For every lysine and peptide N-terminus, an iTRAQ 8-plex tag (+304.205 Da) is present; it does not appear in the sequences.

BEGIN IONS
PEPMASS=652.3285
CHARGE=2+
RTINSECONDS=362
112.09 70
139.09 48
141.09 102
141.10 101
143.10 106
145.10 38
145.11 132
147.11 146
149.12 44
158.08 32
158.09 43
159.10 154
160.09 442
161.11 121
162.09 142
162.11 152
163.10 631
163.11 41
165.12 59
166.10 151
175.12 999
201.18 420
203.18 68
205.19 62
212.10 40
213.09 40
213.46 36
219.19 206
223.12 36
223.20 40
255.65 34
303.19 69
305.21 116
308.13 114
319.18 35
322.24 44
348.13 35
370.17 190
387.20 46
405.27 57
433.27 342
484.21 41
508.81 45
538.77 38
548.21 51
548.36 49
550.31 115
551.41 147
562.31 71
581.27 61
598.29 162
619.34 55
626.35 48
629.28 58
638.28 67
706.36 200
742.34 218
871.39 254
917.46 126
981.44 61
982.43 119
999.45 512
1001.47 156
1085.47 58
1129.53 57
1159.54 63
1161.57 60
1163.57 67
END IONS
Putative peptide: QEGSPNPDR
Conf.: near certain, 99%
PTMs: only the fixed ones
Share of listed intensity explained: 35%
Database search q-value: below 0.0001
Protein: DCC-interacting protein 13-beta (APPL2, A0A3Q1EWQ1)
Residues: 407-415
Organism: Acanthochromis polyacanthus
Peak annotations: 175.12 (y1), 433.27 (b1), 871.39 (y8), 742.34 (y7), 706.36 (b4), 370.17 (y3-NH3), 598.29 (y5), 917.46 (b6), 305.21 (tag ion), 562.31 (b2), 112.09 (immonium R-NH3), 581.27 (y5-NH3), 405.27 (a1), 619.34 (b3), 387.20 (y3), 158.09 (y1-NH3), 484.21 (y4-NH3)

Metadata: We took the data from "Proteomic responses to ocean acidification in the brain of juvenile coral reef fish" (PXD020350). Sample origin: Acanthochromis polyacanthus. The protein sample was treated with trypsin for digestion. Acquired on Q Exactive HF.